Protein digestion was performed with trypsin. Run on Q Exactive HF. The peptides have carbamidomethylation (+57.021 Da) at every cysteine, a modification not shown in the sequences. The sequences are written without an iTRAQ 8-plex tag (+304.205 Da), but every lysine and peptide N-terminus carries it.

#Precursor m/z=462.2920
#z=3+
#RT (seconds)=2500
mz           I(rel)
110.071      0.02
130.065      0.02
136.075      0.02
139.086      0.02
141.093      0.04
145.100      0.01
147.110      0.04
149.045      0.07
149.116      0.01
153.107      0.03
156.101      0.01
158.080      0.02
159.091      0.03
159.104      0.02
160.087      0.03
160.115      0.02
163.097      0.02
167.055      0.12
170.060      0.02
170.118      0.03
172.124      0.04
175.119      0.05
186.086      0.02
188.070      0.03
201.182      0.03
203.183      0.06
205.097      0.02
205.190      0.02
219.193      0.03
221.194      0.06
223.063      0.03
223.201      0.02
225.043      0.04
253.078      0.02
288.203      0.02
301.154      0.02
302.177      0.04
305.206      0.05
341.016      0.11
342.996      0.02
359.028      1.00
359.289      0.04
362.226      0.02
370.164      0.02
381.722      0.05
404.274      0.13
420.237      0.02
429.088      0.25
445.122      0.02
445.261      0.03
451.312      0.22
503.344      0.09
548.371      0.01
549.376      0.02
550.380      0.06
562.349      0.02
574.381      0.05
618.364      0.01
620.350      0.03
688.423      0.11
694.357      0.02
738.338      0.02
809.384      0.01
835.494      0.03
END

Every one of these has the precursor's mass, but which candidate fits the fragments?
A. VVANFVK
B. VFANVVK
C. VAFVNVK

Which one? A, VVANFVK. Per candidate, the matched b and y ions number 7 for A, 4 for B and 4 for C.

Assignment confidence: fairly confident
Fragment matches: {"404.274": "b1", "451.312": "y1", "503.344": "b2", "550.380": "y2", "574.381": "b3", "688.423": "b4", "835.494": "b5"}